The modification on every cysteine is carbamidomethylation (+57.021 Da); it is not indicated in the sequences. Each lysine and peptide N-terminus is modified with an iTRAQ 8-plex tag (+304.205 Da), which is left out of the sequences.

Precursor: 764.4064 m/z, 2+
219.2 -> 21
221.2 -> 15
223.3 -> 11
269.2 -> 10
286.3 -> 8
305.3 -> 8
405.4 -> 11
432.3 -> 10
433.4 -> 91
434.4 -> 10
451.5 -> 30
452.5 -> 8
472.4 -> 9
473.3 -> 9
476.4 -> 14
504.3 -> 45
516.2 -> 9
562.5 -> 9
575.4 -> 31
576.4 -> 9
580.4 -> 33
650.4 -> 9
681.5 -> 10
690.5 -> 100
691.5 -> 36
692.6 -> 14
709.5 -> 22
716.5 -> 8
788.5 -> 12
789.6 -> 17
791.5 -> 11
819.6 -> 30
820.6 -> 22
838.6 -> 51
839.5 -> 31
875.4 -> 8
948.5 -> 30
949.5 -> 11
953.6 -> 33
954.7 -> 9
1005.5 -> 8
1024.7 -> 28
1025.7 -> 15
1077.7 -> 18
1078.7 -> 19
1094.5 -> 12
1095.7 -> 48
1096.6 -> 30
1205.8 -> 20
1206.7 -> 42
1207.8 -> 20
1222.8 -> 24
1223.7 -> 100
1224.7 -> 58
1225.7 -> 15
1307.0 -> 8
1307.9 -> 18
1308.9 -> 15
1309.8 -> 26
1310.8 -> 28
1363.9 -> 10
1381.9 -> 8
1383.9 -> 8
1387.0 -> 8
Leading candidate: QAADEEEK (99%)
Chemical formula: C50[13C]14H106N16[15N]2O24; Monoisotopic mass: 1526.8038 Da; Precursor mass error: -3.6 ppm; Explained intensity: 55%; Bond coverage: 7 of 7
Peak assignments:
| m/z | ion |
|---|---|
| 405.4 | a_1 |
| 433.4 | b_1 |
| 451.5 | y_1 |
| 452.5 | y_1 isotope |
| 476.4 | a_2 |
| 504.3 | b_2 |
| 562.5 | y_2-H2O |
| 575.4 | b_3 |
| 576.4 | b_3 isotope |
| 580.4 | y_2 |
| 690.5 | b_4 |
| 691.5 | b_4 isotope |
| 709.5 | y_3 |
| 791.5 | a_5 |
| 819.6 | b_5 |
| 838.6 | y_4 |
| 839.5 | y_4 isotope |
| 948.5 | b_6 |
| 949.5 | b_6 isotope |
| 953.6 | y_5 |
| 954.7 | y_5 isotope |
| 1024.7 | y_6 |
| 1025.7 | y_6 isotope |
| 1077.7 | b_7 or y_7-H2O |
| 1078.7 | y_7-NH3 |
| 1095.7 | y_7 |
| 1096.6 | y_7 isotope |

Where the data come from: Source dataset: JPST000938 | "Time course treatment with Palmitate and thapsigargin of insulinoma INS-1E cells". Sample organism: Rattus rattus. Sample conditions: material: INS-1E insulinoma cells; strain: INS-1E. Proteins were proteolysed with trypsin. Fragmentation by CID; spectra measured on LTQ Orbitrap Velos. Fragments were measured at unit resolution, so match them within 0.5 m/z.